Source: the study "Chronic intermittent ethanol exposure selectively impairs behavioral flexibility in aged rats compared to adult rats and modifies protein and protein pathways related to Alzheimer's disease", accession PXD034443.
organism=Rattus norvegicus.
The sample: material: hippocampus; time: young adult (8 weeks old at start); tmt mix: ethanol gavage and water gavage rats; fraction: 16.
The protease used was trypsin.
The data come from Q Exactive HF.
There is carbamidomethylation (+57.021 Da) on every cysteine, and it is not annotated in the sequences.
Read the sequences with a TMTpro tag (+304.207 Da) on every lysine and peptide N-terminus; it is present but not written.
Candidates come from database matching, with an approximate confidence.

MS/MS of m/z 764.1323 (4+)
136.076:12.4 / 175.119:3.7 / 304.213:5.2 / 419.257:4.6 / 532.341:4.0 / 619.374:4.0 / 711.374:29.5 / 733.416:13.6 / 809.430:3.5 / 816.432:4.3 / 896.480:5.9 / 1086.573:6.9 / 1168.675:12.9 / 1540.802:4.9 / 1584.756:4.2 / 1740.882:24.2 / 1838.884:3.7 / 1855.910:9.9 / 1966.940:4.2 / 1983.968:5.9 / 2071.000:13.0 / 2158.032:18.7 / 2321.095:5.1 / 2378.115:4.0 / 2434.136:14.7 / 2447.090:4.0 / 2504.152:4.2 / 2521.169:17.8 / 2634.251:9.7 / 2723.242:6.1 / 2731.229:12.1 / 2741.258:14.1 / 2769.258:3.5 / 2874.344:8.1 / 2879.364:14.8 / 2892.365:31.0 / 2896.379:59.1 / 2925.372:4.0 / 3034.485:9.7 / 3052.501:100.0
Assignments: y1 +R = 175.119, y2²⁺ +K = 304.213, y6 = 1168.675, y9 +EQD = 1540.802, y11 +AE = 1740.882, y12 +D = 1855.910, y13 +Q = 1983.968, y14 +S = 2071.000, y15 +S = 2158.032, y16 +Y = 2321.095, y17 +G = 2378.115, b1 +N = 419.257, b2 +L = 532.341, b3 +S = 619.374, b5 +GG = 733.416, b6 +Y = 896.480, b19 = 2447.090, y12-NH3 = 1838.884, y13-NH3 = 1966.940, y19-H2O = 2504.152, imm(Y) = 136.076
Likeliest peptide: NLSGGYSSQDAEEQDREFEKR, probability 99%
Mods: only the fixed ones; Elemental formula: C116[13C]14H203N33[15N]4O47; Calculated monoisotopic mass: 3052.4983 Da; Error: +0.6 ppm; Intensity explained: 32%; Bonds covered: 14 of 20; Protein match: Tankyrase 1 binding protein 1 (Tnks1bp1, D3ZF26); Residues whose order the peaks leave open: A11-E12, E13-D15, R16-E19